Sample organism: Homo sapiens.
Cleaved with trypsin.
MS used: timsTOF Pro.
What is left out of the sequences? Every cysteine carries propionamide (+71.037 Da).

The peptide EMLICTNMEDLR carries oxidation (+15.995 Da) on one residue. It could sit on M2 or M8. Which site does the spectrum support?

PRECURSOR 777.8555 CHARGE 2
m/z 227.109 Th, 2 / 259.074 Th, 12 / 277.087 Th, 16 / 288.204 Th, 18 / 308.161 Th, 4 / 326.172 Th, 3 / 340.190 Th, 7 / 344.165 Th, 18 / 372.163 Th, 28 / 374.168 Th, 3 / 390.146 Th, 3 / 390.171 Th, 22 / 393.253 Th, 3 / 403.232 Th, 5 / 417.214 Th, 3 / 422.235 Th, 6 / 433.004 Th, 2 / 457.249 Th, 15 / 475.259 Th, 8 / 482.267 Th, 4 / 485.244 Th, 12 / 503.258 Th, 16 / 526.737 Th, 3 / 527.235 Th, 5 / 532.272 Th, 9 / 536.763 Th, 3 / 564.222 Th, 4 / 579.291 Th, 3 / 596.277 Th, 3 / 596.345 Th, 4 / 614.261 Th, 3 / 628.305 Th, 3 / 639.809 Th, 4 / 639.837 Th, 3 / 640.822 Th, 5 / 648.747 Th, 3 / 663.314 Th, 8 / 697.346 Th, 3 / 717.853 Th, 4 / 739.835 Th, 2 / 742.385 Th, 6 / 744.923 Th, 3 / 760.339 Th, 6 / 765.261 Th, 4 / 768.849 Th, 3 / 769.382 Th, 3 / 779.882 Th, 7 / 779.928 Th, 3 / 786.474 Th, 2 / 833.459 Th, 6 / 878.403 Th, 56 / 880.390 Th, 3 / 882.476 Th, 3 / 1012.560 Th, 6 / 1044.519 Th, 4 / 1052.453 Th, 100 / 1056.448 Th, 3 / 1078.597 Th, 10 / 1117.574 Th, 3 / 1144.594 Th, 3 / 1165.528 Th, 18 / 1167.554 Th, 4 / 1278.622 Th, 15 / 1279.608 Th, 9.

The site is M2, that is, EM(ox)LICTNMEDLR. b(3) at 390.171, y(7) at 878.403 and y(8) at 1052.453 will fit M2 but will not fit M8.

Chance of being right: 99%
Assignments:
b(2)-H2O: 259.074
b(2): 277.087
y(2): 288.204
b(3)-CH4SO: 326.172
b(3)-H2O: 372.163
int(CTN): 390.146
b(3): 390.171
y(3): 403.232
a(4): 475.259
b(4)-H2O: 485.244
b(4): 503.258
y(8)++: 526.737
y(4): 532.272
y(10)++: 639.809
y(5): 663.314
b(6)-H2O: 760.339
parent-H2O++: 768.849
y(7): 878.403
y(8): 1052.453
y(9): 1165.528
y(10): 1278.622